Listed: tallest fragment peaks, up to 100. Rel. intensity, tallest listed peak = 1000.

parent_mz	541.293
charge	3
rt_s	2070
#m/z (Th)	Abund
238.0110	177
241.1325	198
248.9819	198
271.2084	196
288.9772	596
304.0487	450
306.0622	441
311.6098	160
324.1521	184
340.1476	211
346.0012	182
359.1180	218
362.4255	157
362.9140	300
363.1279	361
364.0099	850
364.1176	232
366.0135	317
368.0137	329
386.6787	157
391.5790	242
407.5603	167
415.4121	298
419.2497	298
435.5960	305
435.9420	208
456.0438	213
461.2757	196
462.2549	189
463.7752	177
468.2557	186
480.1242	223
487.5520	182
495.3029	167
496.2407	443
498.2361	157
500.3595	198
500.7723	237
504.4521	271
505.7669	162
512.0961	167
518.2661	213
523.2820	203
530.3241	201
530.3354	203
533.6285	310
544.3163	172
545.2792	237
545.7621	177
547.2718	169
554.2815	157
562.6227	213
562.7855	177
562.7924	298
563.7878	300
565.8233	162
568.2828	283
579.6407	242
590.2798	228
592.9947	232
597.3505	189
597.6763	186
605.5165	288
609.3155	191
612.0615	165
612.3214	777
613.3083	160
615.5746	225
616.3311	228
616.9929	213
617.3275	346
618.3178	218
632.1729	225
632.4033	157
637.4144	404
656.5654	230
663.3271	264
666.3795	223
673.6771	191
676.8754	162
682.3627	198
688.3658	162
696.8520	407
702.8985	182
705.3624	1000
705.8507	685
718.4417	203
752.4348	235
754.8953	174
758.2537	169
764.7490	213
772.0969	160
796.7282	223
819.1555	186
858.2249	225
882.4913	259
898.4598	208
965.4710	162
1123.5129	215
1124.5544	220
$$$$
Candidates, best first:
- LVWVNEEDHLRVI - 99%
PTMs: none; Elemental formula: C74H116N20O21; Bonds covered: 9 of 12; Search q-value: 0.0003; Protein match: Creatine kinase M-type (Ckm, P07310); Protein positions: 226-238; Taxon: Mus musculus; Observed mass: 1620.857 Da; Order taken from the database: R11-I13
Ions assigned: 705.3624 y11++, 612.3214 y10++, 696.8520 y11-NH3++, 637.4144 y5, 752.4348 y6, 1124.5544 y9, 618.3178 b10++, 500.3595 y4, 562.7855 y9++, 754.8953 y12++, 505.7669 y8++, 554.2815 y9-NH3++

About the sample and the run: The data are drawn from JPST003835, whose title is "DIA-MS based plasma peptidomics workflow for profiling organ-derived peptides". Sample source (organism): Mus musculus. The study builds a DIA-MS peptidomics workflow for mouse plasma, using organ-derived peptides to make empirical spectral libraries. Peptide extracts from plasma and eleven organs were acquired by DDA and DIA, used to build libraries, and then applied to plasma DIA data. Conditions of this sample: material: muscle; extract: endogenous peptide extract. The peptides were measured without protease digestion. Mass spectrometer used: timsTOF HT.